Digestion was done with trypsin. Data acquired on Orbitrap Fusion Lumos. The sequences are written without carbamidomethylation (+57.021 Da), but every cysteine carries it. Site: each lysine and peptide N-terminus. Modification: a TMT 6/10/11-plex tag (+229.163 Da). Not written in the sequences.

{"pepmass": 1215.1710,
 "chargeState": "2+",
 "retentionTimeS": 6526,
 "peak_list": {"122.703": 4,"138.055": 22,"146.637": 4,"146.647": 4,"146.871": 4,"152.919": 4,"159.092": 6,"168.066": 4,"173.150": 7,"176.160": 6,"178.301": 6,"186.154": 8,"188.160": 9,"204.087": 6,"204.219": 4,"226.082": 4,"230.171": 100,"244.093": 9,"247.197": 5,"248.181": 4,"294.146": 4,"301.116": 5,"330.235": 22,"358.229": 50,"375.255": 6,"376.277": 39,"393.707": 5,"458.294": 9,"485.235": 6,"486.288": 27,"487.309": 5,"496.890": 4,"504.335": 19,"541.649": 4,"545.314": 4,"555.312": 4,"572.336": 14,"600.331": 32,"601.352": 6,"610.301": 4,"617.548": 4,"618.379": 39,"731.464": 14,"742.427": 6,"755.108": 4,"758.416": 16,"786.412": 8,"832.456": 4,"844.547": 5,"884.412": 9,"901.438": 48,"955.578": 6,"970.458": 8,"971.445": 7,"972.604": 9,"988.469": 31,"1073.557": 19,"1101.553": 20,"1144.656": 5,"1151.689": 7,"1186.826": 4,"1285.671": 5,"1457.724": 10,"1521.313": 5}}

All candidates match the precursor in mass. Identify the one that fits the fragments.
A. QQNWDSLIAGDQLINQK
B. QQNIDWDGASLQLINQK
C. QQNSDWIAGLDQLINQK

Select A (QQNWDSLIAGDQLINQK). Series b and y, matched ions: 16 for A, 10 for B and 12 for C.

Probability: 99%
Ion assignments:
- 159.092: imm W
- 230.171: whole tag
- 244.093: int DQ
- 301.116: int GDQ
- 330.235: a1
- 358.229: b1
- 376.277: y1
- 458.294: a2
- 486.288: b2
- 487.309: y2-NH3
- 504.335: y2
- 572.336: a3
- 600.331: b3
- 601.352: y3-NH3
- 618.379: y3
- 731.464: y4
- 758.416: a4
- 786.412: b4
- 844.547: y5
- 884.412: b5-NH3
- 901.438: b5
- 955.578: y6-NH3
- 970.458: b6-H2O
- 971.445: b6-NH3
- 972.604: y6
- 988.469: b6
- 1073.557: a7
- 1101.553: b7
- 1144.656: y8
- 1285.671: b9
- 1457.724: b11